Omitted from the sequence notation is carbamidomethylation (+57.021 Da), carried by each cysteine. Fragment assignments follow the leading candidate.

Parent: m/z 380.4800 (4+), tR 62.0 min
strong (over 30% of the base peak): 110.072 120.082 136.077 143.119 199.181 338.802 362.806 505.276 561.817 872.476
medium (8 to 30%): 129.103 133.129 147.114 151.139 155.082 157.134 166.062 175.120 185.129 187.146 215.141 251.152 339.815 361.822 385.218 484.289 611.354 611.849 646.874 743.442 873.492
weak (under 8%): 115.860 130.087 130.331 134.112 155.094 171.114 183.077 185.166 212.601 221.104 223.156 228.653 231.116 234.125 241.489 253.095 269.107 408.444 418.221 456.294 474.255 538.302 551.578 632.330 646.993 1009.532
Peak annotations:
110.07: imm H
129.10: y1-18
130.09: y1-17
147.11: y1
199.18: a2
474.26: y4
505.28: y8^2
561.82: y9^2
611.35: y10^2
646.87: y11^2
743.44: y6
872.48: y7
1009.53: y8
ID: LLAVIHELRPTEK (confidence 90%)
PTMs: none | Theoretical neutral mass: 1517.8930 Da | Mass error: -1.4 ppm | Share of listed intensity explained: 36% | From protein: DNA repair and recombination protein RAD54B (RAD54B, Q9Y620) | Taxon: Homo sapiens | Stretches of unproven order: L8-R9, P10-E12

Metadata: Source species: Homo sapiens. Sample details: material: cultured cells; fraction: HILIC fraction 08. Protease: trypsin. Tandem mass spectra were obtained by HCD.